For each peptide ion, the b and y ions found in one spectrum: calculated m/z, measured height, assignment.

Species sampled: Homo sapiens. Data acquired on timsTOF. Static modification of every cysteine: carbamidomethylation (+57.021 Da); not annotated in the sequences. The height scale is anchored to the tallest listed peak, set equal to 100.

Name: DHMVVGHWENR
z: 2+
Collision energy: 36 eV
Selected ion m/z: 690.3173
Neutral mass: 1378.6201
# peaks
- 253.093 | 28 (b2)
- 289.162 | 25 (y2)
- 384.134 | 42 (b3)
- 418.204 | 25 (y3)
- 483.202 | 39 (b4)
- 582.270 | 11 (b5)
- 741.343 | 39 (y5)
- 776.351 | 19 (b7)
- 798.364 | 62 (y6)
- 897.433 | 100 (y7)
- 996.501 | 50 (y8)
- 1091.473 | 11 (b9)
- 1127.542 | 34 (y9)

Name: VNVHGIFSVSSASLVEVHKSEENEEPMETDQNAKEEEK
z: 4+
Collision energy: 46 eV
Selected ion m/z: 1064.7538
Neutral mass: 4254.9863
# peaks
- 450.246 | 39 (b4)
- 477.264 | 72 (b9++)
- 488.241 | 89 (y8++)
- 507.267 | 39 (b5)
- 520.780 | 70 (b10++)
- 534.241 | 48 (y4)
- 596.278 | 35 (y10++)
- 620.352 | 42 (b6)
- 643.330 | 100 (b13++)
- 660.799 | 56 (y11++)
- 662.336 | 52 (y5)
- 733.373 | 40 (y6)
- 749.407 | 32 (b15++)
- 767.420 | 89 (b7)
- 774.846 | 84 (y13++)
- 813.928 | 56 (b16++)
- 839.367 | 40 (y14++)
- 847.416 | 94 (y7)
- 953.520 | 6 (b9)
- 996.039 | 63 (b19++)
- 1025.431 | 35 (y17++)
- 1090.501 | 37 (y9)
- 1191.549 | 44 (y10)
- 1197.516 | 49 (y20++)
- 1266.046 | 40 (y21++)
- 1285.654 | 25 (b13)
- 1315.580 | 51 (y22++)
- 1320.591 | 44 (y11)
- 1354.662 | 37 (b25++)
- 1451.632 | 14 (y12)
- 1468.708 | 44 (b27++)
- 1548.685 | 6 (y13)

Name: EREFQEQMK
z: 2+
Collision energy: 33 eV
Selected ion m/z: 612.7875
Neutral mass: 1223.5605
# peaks
- 278.153 | 27 (y2)
- 286.151 | 7 (b2)
- 406.212 | 34 (y3)
- 535.254 | 68 (y4)
- 690.321 | 58 (b5)
- 810.381 | 46 (y6)
- 819.363 | 100 (b6)
- 947.422 | 46 (b7)
- 1078.462 | 22 (b8)

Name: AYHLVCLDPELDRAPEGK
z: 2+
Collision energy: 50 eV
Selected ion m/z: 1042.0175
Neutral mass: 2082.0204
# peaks
- 584.319 | 62 (b5)
- 857.434 | 52 (b7)
- 972.461 | 25 (b8)
- 1069.514 | 100 (b9)
- 1111.574 | 29 (y10)

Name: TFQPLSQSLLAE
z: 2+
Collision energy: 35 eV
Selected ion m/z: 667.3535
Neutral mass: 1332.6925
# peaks
- 377.182 | 29 (b3)
- 474.235 | 72 (b4)
- 587.319 | 72 (b5)
- 747.388 | 100 (y7)
- 802.409 | 58 (b7)
- 889.441 | 65 (b8)
- 957.525 | 38 (y9)
- 1002.525 | 85 (b9)
- 1115.609 | 89 (b10)

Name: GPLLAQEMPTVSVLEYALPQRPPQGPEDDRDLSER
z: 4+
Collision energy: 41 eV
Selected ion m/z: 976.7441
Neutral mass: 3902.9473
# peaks
- 268.166 | 78 (b3)
- 381.250 | 78 (b4)
- 452.287 | 88 (b5)
- 503.233 | 100 (y8++)
- 580.345 | 82 (b6)
- 709.388 | 51 (b7)
- 840.428 | 56 (b8)

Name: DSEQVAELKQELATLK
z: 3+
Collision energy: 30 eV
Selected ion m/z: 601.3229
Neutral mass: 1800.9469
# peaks
- 332.109 | 77 (b3)
- 432.282 | 35 (y4)
- 586.848 | 57 (y10++)
- 622.366 | 57 (y11++)
- 629.302 | 31 (b11++)
- 671.901 | 100 (y12++)
- 674.408 | 69 (y6)
- 735.930 | 51 (y13++)
- 800.451 | 43 (y14++)
- 802.467 | 82 (y7)
- 843.967 | 65 (y15++)
- 930.562 | 19 (y8)
- 1043.646 | 22 (y9)
- 1172.688 | 31 (y10)

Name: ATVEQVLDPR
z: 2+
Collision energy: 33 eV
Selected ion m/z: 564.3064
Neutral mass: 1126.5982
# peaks
- 272.172 | 100 (y2)
- 387.199 | 16 (y3)
- 401.203 | 30 (b4)
- 500.283 | 37 (y4)
- 529.262 | 28 (b5)
- 599.351 | 23 (y5)
- 628.330 | 14 (b6)
- 727.410 | 27 (y6)
- 856.441 | 21 (b8)
- 856.452 | 20 (y7)
- 955.521 | 20 (y8)

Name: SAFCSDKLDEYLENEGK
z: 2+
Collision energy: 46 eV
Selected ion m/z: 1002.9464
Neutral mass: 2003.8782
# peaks
- 333.177 | 100 (y3)
- 447.220 | 97 (y4)
- 796.329 | 78 (b7)
- 852.410 | 69 (y7)
- 1096.479 | 66 (y9)
- 1153.483 | 34 (b10)

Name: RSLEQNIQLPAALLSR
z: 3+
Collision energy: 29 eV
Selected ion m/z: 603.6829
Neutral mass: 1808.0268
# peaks
- 486.267 | 53 (b4)
- 541.801 | 55 (b9++)
- 559.356 | 78 (y5)
- 614.326 | 33 (b5)
- 630.393 | 48 (y6)
- 727.446 | 49 (y7)
- 728.369 | 48 (b6)
- 840.530 | 38 (y8)
- 841.453 | 48 (b7)
- 968.589 | 100 (y9)

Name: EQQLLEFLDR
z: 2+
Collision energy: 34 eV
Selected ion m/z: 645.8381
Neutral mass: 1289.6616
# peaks
- 258.108 | 59 (b2)
- 290.146 | 43 (y2)
- 386.167 | 43 (b3)
- 403.230 | 30 (y3)
- 499.251 | 28 (b4)
- 550.298 | 48 (y4)
- 612.335 | 29 (b5)
- 679.341 | 91 (y5)
- 792.425 | 100 (y6)
- 905.509 | 54 (y7)
- 1033.568 | 22 (y8)

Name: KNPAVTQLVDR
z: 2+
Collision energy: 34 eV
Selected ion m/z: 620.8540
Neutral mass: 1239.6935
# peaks
- 389.214 | 93 (y3)
- 502.298 | 55 (y4)
- 510.303 | 24 (b5)
- 611.351 | 72 (b6)
- 630.357 | 100 (y5)
- 731.405 | 91 (y6)
- 830.473 | 97 (y7)
- 852.494 | 82 (b8)
- 901.510 | 35 (y8)
- 998.563 | 55 (y9)
- 1112.606 | 67 (y10)

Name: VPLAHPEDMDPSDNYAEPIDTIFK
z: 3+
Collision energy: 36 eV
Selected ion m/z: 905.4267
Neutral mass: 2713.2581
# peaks
- 197.128 | 44 (b2)
- 417.242 | 28 (y7++)
- 508.313 | 53 (y4)
- 518.309 | 39 (b5)
- 623.340 | 13 (y5)
- 702.809 | 40 (b13++)
- 759.830 | 33 (b14++)
- 805.391 | 62 (y14++)
- 833.477 | 45 (y7)
- 841.362 | 31 (b15++)
- 876.880 | 60 (b16++)
- 941.402 | 100 (b17++)
- 962.519 | 26 (y8)
- 1033.556 | 81 (y9)
- 1103.984 | 65 (b20++)
- 1105.498 | 32 (b10)
- 1196.620 | 29 (y10)
- 1310.663 | 21 (y11)